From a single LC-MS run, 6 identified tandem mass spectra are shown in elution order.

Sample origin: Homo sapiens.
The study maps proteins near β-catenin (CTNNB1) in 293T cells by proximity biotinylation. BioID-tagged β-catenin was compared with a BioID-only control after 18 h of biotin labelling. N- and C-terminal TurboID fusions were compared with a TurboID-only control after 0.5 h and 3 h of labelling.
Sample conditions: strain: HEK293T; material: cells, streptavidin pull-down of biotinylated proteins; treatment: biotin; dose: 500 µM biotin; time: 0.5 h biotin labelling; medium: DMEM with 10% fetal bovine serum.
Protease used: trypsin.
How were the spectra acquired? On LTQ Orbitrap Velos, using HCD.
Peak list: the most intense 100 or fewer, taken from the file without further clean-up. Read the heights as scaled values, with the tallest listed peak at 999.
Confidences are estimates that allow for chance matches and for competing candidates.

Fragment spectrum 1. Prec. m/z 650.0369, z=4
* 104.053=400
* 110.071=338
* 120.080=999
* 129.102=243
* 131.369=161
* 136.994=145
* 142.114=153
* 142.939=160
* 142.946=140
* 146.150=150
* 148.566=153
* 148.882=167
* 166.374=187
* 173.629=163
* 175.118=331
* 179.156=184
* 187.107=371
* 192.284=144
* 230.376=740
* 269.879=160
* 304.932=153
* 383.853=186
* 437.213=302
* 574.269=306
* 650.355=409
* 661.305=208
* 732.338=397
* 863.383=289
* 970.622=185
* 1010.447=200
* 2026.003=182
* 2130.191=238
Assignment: LRREC[+57.0215]PSDEC[+57.0215]GAGVFMASHFDR - 0.90
Peak labels: 120.080 imm F, 104.053 imm M, 732.338 y6, 110.071 imm H, 175.118 y1, 574.269 y4, 437.213 y3, 863.383 y7, 661.305 y5, 1010.447 y8

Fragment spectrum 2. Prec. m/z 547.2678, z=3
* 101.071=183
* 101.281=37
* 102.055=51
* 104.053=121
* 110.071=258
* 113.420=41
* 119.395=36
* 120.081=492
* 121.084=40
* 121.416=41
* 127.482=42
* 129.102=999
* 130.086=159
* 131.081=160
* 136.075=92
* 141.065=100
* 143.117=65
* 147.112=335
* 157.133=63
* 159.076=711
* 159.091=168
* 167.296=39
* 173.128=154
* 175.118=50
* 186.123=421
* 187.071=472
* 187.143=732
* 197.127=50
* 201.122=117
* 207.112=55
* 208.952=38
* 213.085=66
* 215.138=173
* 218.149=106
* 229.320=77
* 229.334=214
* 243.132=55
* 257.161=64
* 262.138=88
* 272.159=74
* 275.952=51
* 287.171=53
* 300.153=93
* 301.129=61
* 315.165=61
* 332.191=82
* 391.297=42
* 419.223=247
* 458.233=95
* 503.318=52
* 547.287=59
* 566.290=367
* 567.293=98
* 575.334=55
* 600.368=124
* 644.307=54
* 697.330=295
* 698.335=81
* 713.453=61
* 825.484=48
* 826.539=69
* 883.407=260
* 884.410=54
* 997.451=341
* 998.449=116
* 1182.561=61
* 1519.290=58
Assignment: DAISAGKNWMFSNAK - 0.99
Peak labels: 129.102 y1-H2O, 159.076 a2, 120.081 imm F, 187.071 b2, 186.123 internal GK, 566.290 y5, 997.451 y8, 147.112 y1, 697.330 y6, 883.407 y7, 419.223 y4, 159.091 imm W, 130.086 y1-NH3, 104.053 imm M, 201.122 y2-NH3, 998.449 y8 13C, 218.149 y2, 567.293 y5 13C, 300.153 b3, 332.191 y3, 698.335 y6 13C, 272.159 a3, 257.161 internal AGK, 1182.561 y10, 315.165 y3-NH3, 301.129 internal NW, 884.410 y7 13C, 121.084 imm F 13C

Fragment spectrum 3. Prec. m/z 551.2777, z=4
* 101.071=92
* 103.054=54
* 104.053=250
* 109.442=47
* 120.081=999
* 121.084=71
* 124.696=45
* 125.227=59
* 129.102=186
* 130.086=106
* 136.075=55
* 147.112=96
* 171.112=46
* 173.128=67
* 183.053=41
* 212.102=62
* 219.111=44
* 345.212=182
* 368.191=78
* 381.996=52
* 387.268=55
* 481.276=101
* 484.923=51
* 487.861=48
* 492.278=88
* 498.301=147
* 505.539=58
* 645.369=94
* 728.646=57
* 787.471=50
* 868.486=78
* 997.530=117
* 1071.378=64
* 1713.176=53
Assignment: KQIQFADDMQEFTKFPTK - 0.90
Peak labels: 120.081 b2-H2O 2+, 104.053 imm M, 129.102 y1-H2O, 345.212 y3, 498.301 b4, 997.530 y8, 130.086 y1-NH3, 481.276 b4-NH3, 147.112 y1, 645.369 b5, 101.071 imm Q, 492.278 y4, 868.486 y7, 219.111 internal FA

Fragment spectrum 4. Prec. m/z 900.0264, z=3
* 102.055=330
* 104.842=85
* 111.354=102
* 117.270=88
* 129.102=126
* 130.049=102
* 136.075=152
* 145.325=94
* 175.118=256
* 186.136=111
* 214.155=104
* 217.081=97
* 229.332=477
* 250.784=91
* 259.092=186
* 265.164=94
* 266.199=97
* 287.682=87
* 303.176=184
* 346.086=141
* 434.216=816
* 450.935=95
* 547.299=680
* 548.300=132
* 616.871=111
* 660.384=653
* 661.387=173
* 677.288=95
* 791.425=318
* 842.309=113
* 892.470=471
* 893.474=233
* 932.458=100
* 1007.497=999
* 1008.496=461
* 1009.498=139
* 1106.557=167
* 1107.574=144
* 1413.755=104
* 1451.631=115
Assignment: QKDEDDEEEEDDDVDTMLIMQR - 0.90
Peak labels: 1007.497 y8, 434.216 y3, 547.299 y4, 660.384 y5, 892.470 y7, 1008.496 y8 13C, 102.055 imm E, 791.425 y6, 175.118 y1, 893.474 y7 13C, 259.092 internal EE, 303.176 y2, 661.387 y5 13C, 1106.557 y9, 346.086 internal DDD, 1009.498 y8 13C2, 548.300 y4 13C, 1451.631 y12, 842.309 b7-H2O, 217.081 internal DT

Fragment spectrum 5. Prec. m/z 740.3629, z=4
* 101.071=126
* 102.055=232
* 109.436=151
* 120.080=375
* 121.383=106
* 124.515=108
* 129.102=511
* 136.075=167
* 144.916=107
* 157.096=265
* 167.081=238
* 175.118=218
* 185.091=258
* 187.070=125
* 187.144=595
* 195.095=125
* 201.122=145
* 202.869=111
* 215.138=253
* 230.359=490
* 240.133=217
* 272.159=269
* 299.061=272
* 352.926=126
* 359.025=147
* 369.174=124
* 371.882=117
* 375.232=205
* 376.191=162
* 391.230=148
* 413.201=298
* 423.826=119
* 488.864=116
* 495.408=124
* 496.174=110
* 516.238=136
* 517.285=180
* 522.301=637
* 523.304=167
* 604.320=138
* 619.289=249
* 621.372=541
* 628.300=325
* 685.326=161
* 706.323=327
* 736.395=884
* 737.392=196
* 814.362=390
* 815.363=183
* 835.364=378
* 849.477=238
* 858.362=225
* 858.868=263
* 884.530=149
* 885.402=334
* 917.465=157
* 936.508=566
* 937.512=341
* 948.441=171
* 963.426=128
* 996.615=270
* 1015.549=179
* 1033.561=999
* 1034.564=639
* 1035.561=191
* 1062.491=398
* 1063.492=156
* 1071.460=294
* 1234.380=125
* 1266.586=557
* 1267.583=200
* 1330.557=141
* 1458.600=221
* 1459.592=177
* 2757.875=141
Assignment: GRGLEDGEAGEEEEKEPLPSLDVFLSR - 0.99
Peak labels: 1033.561 y9, 736.395 y6, 1034.564 y9 13C, 522.301 y4, 936.508 y8, 621.372 y5, 814.362 b8, 120.080 imm F, 937.512 y8 13C, 885.402 b9, 628.300 b6, 413.201 internal PSLD, 1071.460 b11, 157.096 internal PS-CO, 858.868 b16 2+ 13C, 185.091 internal PS, 849.477 y7, 167.081 internal PS-H2O, 102.055 imm E, 858.362 b16 2+, 1458.600 b14, 175.118 y1, 375.232 y3, 737.392 y6 13C, 1035.561 y9 13C2, 815.363 b8 13C, 517.285 y9 2+, 1015.549 y9-H2O, 1459.592 b14 13C, 523.304 y4 13C, 685.326 b7, 201.122 internal SL, 963.426 b18 2+, 187.070 internal GE

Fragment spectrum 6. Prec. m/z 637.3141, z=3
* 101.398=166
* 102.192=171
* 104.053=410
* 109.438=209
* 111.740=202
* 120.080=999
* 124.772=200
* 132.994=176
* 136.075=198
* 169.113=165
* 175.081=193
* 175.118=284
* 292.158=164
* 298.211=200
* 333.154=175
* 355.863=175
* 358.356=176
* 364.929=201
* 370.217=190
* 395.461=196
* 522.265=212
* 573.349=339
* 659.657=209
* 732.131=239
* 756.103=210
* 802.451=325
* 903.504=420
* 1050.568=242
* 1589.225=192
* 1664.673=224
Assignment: YGMPPQDAFTTQWLVR - 0.90
Peak labels: 120.080 imm F, 903.504 y7, 104.053 imm M, 573.349 y4, 802.451 y6, 175.118 y1, 1050.568 y8, 136.075 imm Y